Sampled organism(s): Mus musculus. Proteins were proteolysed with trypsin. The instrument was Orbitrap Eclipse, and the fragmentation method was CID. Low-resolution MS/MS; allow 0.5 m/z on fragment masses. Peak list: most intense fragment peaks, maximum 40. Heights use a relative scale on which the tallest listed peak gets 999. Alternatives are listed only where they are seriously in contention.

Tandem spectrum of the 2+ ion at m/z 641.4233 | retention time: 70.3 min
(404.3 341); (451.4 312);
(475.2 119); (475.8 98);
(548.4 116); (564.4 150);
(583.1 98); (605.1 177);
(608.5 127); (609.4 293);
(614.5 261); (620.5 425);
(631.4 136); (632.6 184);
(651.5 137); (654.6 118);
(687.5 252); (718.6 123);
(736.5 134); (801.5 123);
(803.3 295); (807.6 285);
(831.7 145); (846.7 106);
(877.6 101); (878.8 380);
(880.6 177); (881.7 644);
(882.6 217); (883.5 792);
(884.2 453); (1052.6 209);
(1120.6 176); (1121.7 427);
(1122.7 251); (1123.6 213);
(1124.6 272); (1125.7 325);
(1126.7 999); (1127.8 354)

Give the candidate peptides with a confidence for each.
[+304.2071]-VAGVSLK[+304.2071] (highly likely, 95%)

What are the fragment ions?
ion	m/z
y1	451.4
y2	564.4
y3	651.5
y5	807.6
y6	878.8
b1	404.3
b2	475.2
b4	631.4
b5	718.6
b6	831.7
prec-H2O++	632.6